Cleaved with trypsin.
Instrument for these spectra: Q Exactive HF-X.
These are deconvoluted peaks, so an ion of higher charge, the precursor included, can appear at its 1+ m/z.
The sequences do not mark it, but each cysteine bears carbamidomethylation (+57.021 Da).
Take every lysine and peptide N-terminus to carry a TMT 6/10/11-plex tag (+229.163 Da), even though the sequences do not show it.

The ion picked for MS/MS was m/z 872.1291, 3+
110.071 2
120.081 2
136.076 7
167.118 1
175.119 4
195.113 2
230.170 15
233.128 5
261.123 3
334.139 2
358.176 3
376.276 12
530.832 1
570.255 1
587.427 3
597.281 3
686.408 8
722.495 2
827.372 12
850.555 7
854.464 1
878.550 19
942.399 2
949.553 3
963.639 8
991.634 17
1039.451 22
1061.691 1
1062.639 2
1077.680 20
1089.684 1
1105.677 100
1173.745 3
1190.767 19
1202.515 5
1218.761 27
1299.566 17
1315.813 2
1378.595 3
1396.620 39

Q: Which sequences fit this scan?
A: KYQLNLPPYPDTECVYR, probability 99%

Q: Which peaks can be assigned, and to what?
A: 175.119 -> y1, 597.281 -> y4, 827.372 -> y6, 942.399 -> y7, 1039.451 -> y8, 1202.515 -> y9, 1299.566 -> y10, 1396.620 -> y11, 587.427 -> b1, 878.550 -> b3, 991.634 -> b4, 1105.677 -> b5, 1218.761 -> b6, 1315.813 -> b7, 722.495 -> a2, 850.555 -> a3, 963.639 -> a4, 1077.680 -> a5, 1190.767 -> a6, 167.118 -> int(PP-CO), 195.113 -> int(PP), 233.128 -> int(PY-CO), 261.123 -> int(PY), 358.176 -> int(PPY), 570.255 -> int(PPYPD), 136.076 -> immonium Y, 230.170 -> cleaved tag

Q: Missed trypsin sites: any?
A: Cleavage did not occur after K1; the total is 1.